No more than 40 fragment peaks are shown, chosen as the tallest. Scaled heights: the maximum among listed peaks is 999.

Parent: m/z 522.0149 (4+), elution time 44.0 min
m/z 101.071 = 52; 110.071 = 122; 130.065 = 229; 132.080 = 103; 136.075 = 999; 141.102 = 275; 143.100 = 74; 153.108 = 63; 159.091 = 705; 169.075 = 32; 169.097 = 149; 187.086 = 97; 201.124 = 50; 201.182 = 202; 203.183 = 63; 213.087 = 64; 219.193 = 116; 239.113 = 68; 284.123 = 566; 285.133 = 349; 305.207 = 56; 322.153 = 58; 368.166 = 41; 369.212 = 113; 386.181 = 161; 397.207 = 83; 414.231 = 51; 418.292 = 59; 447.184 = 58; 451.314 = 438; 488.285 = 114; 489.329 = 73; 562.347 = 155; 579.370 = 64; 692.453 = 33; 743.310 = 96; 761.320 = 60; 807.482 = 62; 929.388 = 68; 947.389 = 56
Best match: FHTPDYWYPADLQK[+304.2054]
Confidence: 99%
Also possible: -
Theoretical neutral mass: 2084.0310 Da | Error: -0.3 ppm | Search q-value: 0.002 | Measured neutral mass: 2084.030 Da
Fragment ions: 101.071 -> Q immonium, 110.071 -> H immonium, 136.075 -> Y immonium, 141.102 -> internal PA-CO, 159.091 -> W immonium, 169.097 -> internal PA, 213.087 -> internal PD, 239.113 -> internal HT, 284.123 -> internal PAD, 285.133 -> b2, 305.207 -> cleaved tag, 368.166 -> b3-H2O, 386.181 -> b3, 397.207 -> internal PADL, 447.184 -> internal YPAD, 451.314 -> y1, 488.285 -> y6^2, 562.347 -> y2-NH3, 579.370 -> y2, 692.453 -> y3, 743.310 -> b6-H2O, 761.320 -> b6, 807.482 -> y4, 929.388 -> b7-H2O, 947.389 -> b7

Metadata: Species sampled: Ctenopharyngodon idella. Peptides were produced with trypsin as the protease. The instrument was Q Exactive.